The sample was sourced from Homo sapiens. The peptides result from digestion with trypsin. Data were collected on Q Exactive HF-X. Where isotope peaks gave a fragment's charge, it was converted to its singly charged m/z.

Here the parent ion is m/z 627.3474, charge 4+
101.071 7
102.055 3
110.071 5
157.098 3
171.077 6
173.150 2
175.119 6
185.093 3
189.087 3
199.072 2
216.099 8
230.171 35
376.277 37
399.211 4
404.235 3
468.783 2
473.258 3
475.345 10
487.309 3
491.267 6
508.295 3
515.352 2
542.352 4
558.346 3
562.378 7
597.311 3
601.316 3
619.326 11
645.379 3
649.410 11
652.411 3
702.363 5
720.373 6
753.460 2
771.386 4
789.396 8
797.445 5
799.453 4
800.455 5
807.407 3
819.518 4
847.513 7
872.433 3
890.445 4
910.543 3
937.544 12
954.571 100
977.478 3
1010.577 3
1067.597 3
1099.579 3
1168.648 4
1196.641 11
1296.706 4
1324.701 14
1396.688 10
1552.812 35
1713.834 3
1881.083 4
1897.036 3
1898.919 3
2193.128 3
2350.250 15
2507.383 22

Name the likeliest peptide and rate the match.
(tmt)-MK(tmt)EYGEQIDPSTHRK(tmt) (99%)

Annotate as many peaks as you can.
101.071 (imm. Q); 102.055 (imm. E); 110.071 (imm. H); 157.098 (internal-PS-CO); 171.077 (internal-ST-H2O); 185.093 (internal-PS); 189.087 (internal-ST); 230.171 (tag ion); 376.277 (y1); 468.783 (y6-H2O++); 487.309 (internal-K(tmt)E); 515.352 (y2-NH3); 652.411 (y3-NH3); 753.460 (y4-NH3); 819.518 (a3); 847.513 (b3); 937.544 (y6-NH3); 954.571 (y6); 1010.577 (b4); 1067.597 (b5); 1168.648 (a6); 1196.641 (b6); 1296.706 (a7); 1324.701 (b7); 1552.812 (b9)

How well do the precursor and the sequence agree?
The error is -0.5 ppm, given a calculated m/z of 627.3477.

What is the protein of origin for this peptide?
Protein canopy homolog 2 (CNPY2, Q9Y2B0), residues 89 to 103.

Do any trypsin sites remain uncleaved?
Yes; the enzyme missed 2, after K2 and R14.

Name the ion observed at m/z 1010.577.
That peak, m/z 1010.577, is b4: the first 4 residues (MKEY), charge 1+.